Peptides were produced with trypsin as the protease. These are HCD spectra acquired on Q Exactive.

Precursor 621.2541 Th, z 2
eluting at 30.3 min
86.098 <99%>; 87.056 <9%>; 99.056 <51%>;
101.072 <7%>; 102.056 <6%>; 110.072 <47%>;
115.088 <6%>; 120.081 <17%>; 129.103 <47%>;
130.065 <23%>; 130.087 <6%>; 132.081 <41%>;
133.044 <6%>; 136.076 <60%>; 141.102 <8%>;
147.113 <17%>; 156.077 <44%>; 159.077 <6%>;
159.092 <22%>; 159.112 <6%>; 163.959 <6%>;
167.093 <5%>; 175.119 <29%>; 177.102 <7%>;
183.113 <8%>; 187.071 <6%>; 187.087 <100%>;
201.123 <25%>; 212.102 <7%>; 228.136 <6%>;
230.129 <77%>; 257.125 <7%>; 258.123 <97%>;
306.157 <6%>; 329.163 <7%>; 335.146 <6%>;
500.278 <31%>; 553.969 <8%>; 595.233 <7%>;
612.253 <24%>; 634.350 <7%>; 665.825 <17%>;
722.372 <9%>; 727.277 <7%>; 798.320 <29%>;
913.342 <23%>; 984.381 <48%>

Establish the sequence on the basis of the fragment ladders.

Neutral precursor mass: 1240.494 Da, from m/z 621.2541 at charge 2+.

y series, C-terminal residue first, counted from water plus a proton (19.018):
y1 175.119: +156.101 = R
y2 335.146: +160.027 = C(+57.02)
y4 612.253: +277.107 = a gap (could be N + Y, in either order)
y5 727.277: +115.024 = D
y6 798.320: +71.043 = A
y7 913.342: +115.022 = D
y8 984.381: +71.039 = A
MH+ minus the last y ion: 257.12 = a gap (could be A + W, or E + K, or E + Q, in either order)

b series from the N-terminal end, starting value H+ (1.007):
b2 258.123: +257.116 = a gap (could be A + W, or E + Q, in either order)
b3 329.163: +71.040 = A

So far the sequence reads [257.116]ADAD[277.107]C[+57.0215]R, with masses in place of the unread parts.

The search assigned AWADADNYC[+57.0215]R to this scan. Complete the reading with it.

- AW: calculated 257.116, observed 257.116
- NY: calculated 277.106, observed 277.107
Total: 1240.493 Da calculated, 1240.494 Da from the precursor.

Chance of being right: 0.99
Peak identities: 87.06 -> immonium N; 133.04 -> immonium C(cam); 136.08 -> immonium Y; 159.09 -> immonium W; 175.12 -> y1; 230.13 -> a2; 258.12 -> b2; 329.16 -> b3; 335.15 -> y2; 595.23 -> y4-NH3; 612.25 -> y4; 727.28 -> y5; 798.32 -> y6; 913.34 -> y7; 984.38 -> y8